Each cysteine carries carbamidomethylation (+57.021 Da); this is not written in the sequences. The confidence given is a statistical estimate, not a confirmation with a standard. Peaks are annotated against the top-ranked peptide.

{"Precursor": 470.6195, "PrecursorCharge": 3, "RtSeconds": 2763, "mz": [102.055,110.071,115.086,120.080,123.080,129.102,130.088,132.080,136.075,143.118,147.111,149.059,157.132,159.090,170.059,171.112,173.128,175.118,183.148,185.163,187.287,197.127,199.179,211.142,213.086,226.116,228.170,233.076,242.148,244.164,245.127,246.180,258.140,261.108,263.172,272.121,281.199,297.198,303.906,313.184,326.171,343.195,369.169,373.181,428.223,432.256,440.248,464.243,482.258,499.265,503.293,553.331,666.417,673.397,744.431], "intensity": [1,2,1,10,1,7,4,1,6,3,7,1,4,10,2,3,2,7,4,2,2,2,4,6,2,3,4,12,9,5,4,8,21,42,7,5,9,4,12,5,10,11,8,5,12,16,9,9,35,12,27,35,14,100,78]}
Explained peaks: {"y_1 +K": 147.111, "y_2 +V": 246.180, "y_3 +W": 432.256, "y_4 +A": 503.293, "y_6 +GL": 673.397, "y_7 +A": 744.431, "b_2 +VK": 228.170, "b_3 +D": 343.195, "b_4 +P": 440.248, "b_5 +L": 553.331, "b_6 +L": 666.417, "y_1-H2O": 129.102, "y_1-NH3": 130.088, "b_2-NH3": 211.142, "b_3-NH3": 326.171, "internal GL-CO": 143.118, "internal GL": 171.112, "internal DP": 213.086, "internal LAG": 242.148, "internal AGLA": 313.184, "internal GLAW": 428.223, "imm(W)": 159.090}
Candidate sequences:
  VKDPLLAGLAWVK 99%
Calculated mass: 1408.8442 Da
Precursor mass error: -5.3 ppm
Explained intensity: 61%
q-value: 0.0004
Order not fixed by the main ion series: V1-K2, G8-L9

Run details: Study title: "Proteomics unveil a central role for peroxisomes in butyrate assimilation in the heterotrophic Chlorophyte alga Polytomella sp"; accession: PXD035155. In terms of species, the sample is from Polytomella sp. SAG 198.80. Experimental condition: strain: SAG 198.80; material: cells; medium: HAP medium with acetate (1 gC/L); time: exponential growth phase. The proteins had been digested by trypsin. Which instrument? Q Exactive HF.